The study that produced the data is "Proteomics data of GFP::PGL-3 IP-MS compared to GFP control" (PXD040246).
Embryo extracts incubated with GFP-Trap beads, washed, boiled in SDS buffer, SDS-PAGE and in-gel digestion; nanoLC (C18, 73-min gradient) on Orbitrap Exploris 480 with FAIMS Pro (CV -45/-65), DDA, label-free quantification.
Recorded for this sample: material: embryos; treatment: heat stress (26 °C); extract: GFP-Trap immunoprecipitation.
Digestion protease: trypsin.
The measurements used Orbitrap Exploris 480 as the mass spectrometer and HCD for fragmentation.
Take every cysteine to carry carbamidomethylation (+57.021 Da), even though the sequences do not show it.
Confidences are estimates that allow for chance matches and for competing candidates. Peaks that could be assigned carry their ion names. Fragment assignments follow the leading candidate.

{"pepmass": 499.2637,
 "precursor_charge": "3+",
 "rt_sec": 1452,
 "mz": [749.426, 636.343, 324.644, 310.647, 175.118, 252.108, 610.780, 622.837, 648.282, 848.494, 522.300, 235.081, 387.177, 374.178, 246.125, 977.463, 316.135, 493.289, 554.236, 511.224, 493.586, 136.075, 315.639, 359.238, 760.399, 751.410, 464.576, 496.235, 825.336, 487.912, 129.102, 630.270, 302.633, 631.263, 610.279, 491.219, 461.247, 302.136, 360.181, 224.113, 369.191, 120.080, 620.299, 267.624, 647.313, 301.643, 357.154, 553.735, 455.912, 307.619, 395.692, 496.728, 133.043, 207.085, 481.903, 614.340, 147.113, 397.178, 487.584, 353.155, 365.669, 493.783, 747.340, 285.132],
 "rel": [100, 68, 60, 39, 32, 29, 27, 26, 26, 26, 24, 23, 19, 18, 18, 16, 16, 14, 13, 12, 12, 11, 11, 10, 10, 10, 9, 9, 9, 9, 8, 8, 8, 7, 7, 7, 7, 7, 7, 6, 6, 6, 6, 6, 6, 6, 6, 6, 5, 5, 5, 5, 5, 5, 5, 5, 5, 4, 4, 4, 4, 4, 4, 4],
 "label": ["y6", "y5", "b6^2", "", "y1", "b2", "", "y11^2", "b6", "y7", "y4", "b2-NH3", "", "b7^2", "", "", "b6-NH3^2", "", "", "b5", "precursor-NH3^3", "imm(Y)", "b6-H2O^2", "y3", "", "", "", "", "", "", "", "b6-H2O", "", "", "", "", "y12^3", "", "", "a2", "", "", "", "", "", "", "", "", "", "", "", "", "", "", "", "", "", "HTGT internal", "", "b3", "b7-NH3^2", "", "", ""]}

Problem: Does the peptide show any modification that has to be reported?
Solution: None to report.

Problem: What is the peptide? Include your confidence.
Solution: NHTGTHVLNYALR
How sure: confident, 99%